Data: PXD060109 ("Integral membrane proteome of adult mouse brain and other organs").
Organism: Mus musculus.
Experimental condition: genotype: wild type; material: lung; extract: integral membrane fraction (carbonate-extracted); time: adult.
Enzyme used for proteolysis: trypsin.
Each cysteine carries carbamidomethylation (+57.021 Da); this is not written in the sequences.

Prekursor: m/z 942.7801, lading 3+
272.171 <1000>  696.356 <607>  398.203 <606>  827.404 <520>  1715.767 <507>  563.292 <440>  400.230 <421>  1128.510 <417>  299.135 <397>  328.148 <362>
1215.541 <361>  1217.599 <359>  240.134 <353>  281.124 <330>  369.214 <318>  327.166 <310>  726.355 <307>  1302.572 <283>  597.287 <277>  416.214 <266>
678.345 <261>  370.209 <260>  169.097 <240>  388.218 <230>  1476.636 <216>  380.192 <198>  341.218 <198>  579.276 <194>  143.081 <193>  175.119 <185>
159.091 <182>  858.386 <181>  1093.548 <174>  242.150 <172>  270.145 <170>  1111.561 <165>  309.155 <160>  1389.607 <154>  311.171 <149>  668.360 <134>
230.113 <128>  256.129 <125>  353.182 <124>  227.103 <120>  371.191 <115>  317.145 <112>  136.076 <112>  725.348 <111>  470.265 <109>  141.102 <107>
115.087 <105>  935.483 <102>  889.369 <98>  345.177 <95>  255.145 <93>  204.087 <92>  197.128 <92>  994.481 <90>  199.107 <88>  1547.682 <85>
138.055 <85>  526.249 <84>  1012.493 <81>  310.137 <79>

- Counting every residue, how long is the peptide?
  Length: 27 residues.

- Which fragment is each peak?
  115.087 = a2, 136.076 = imm(Y), 141.102 = int(PA-CO), 143.081 = b2, 159.091 = imm(W), 169.097 = int(PA), 175.119 = y1, 197.128 = int(VP), 199.107 = int(TP), 227.103 = int(PE), 230.113 = b3, 240.134 = int(PAA), 255.145 = y2-NH3, 270.145 = int(PTA), 272.171 = y2, 299.135 = b4-H2O, 310.137 = int(PET-H2O), 317.145 = b4, 327.166 = int(PAAS), 328.148 = int(PET), 345.177 = int(ASSV), 369.214 = int(PTAV), 371.191 = int(SSVP), 388.218 = a5, 398.203 = b5-H2O, 400.230 = y3, 416.214 = b5, 526.249 = int(PETPT), 563.292 = y4, 597.287 = int(PETPTA), 725.348 = b8-H2O, 726.355 = y5, 827.404 = y6, 858.386 = y15²⁺, 994.481 = b11-H2O, 1012.493 = b11, 1093.548 = b12-H2O, 1111.561 = b12, 1128.510 = y8, 1215.541 = y9, 1302.572 = y10, 1389.607 = y11, 1476.636 = y12, 1547.682 = y13, 1715.767 = y15

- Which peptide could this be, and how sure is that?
  AASSVPETPTAVPAASSSSWDTYYQPR (high)

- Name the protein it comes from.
  Phosphatidylserine lipase ABHD16A (Abhd16a, Q9Z1Q2), residues 25 to 51.

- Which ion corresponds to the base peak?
  For m/z 272.171, the assignment is y2: the last 2 residues (PR), charge 1+.

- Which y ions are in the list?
  y1, y2, y3, y4, y5, y6, y8, y9, y10, y11, y12, y13 and y15.